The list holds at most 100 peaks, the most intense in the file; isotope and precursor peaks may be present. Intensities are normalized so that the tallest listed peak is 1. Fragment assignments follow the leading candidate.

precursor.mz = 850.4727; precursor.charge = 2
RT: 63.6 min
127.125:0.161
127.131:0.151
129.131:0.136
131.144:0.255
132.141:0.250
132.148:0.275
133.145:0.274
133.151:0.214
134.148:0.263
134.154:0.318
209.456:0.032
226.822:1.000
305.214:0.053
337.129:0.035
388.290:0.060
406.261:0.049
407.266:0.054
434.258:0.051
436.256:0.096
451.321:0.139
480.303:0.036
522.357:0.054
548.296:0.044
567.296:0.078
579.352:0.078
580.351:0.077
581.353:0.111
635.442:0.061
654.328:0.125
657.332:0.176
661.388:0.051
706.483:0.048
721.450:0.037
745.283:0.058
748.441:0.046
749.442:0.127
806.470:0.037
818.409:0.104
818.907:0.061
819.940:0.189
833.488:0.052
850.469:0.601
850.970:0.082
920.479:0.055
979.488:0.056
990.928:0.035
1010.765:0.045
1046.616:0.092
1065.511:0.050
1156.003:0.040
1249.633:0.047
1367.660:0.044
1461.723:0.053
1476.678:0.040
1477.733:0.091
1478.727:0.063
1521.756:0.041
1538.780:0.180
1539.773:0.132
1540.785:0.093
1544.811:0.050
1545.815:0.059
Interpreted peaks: 451.321: y1; 522.357: y2; 635.442: y3; 706.483: y4; 1046.616: y7; 436.256: b1; 567.296: b2; 654.328: b3; 1065.511: b7; 1249.633: b9; 850.469: prec++; 305.214: intact tag; 127.125: reporter; 127.131: reporter; 129.131: reporter; 131.144: reporter; 132.141: reporter; 132.148: reporter; 133.145: reporter; 133.151: reporter; 134.148: reporter; 134.154: reporter; 850.970: prec++ isotope
Best candidate: (tmtpro)-MMSPNEALAK(tmtpro) (prob. 99%)
Mods: a TMTpro tag on the N-terminus and a TMTpro tag on K10
Elemental formula: C61[13C]14H128N14[15N]4O21S2
Calculated monoisotopic mass: 1698.9294 Da
Error: +0.9 ppm
Explained intensity: 51%
Order taken from the database: P4-E6

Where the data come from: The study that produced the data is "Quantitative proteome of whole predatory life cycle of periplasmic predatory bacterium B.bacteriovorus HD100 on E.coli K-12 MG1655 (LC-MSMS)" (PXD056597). Organism: Bdellovibrio bacteriovorus HD100. Sample details: strain: HD100 and K-12 MG1655; material: cell pellet; genotype: wild type; medium: Ca/HEPES buffer. Proteolytic enzyme: trypsin. Instrument: Orbitrap Fusion Lumos.